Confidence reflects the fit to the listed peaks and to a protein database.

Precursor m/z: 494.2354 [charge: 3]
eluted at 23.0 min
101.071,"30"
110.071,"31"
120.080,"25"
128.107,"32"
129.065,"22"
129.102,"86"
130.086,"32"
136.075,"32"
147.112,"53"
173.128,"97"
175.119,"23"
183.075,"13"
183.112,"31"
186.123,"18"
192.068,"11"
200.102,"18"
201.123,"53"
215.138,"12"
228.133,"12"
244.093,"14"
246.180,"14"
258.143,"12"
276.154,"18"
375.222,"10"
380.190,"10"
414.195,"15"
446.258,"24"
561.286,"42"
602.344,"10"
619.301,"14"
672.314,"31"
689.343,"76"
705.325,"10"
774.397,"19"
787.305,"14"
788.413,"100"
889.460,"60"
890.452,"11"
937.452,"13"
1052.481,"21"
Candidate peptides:
#1 AGN(deam)GKDYGDQDLVK, probability 99%
Intensity explained: 32%
Labelled peaks: {"a2": 101.071, "b2": 129.065, "y1-H2O": 129.102, "y1-NH3": 130.086, "Imm-Y": 136.075, "y1": 147.112, "b3": 244.093, "y2": 246.180, "y5": 602.344, "y11^2": 619.301, "y13^2": 705.325, "y7": 774.397, "y8": 937.452, "y9": 1052.481}

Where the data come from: The protease here was trypsin. The mass spectrometer was Q Exactive HF.